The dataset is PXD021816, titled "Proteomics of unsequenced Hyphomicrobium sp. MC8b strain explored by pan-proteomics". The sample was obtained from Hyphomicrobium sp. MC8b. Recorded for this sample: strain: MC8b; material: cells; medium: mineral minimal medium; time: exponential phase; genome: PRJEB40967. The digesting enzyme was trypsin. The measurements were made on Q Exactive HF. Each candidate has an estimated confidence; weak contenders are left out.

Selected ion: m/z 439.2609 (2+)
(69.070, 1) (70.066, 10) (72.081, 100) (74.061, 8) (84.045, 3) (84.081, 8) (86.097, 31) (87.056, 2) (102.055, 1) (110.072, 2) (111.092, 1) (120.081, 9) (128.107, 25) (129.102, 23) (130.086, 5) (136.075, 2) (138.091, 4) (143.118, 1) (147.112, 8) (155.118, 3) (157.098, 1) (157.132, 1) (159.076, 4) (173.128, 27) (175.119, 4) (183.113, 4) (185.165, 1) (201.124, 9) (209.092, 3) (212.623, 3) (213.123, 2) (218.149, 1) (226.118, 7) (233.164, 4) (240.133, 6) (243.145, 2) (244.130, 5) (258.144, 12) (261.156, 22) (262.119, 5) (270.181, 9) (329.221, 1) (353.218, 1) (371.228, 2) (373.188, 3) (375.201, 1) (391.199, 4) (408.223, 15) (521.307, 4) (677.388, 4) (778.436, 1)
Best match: VTGVIFNK
Probability: 99%
Theoretical neutral mass: 876.5069 Da; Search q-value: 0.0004; Neutral mass: 876.507 Da
Fragment assignments:
(69.070, 1)[unknown] (70.066, 10)[unknown] (72.081, 100)[imm V] (74.061, 8)[imm T] (84.045, 3)[unknown] (84.081, 8)[imm K-NH3] (86.097, 31)[imm L/I] (87.056, 2)[imm N] (102.055, 1)[unknown] (110.072, 2)[unknown] (111.092, 1)[unknown] (120.081, 9)[imm F] (128.107, 25)[unknown] (129.102, 23)[y1-H2O] (130.086, 5)[y1-NH3] (136.075, 2)[unknown] (138.091, 4)[unknown] (143.118, 1)[unknown] (147.112, 8)[y1] (155.118, 3)[unknown] (157.098, 1)[internal-GV] (157.132, 1)[unknown] (159.076, 4)[internal-TG] (173.128, 27)[a2] (175.119, 4)[unknown] (183.113, 4)[b2-H2O] (185.165, 1)[unknown] (201.124, 9)[b2] (209.092, 3)[unknown] (212.623, 3)[unknown] (213.123, 2)[unknown] (218.149, 1)[unknown] (226.118, 7)[unknown] (233.164, 4)[unknown] (240.133, 6)[b3-H2O] (243.145, 2)[y2-H2O] (244.130, 5)[y2-NH3] (258.144, 12)[b3] (261.156, 22)[y2] (262.119, 5)[internal-FN] (270.181, 9)[internal-GVI] (329.221, 1)[unknown] (353.218, 1)[unknown] (371.228, 2)[internal-TGVI] (373.188, 3)[unknown] (375.201, 1)[internal-IFN] (391.199, 4)[y3-NH3] (408.223, 15)[y3] (521.307, 4)[y4] (677.388, 4)[y6] (778.436, 1)[y7]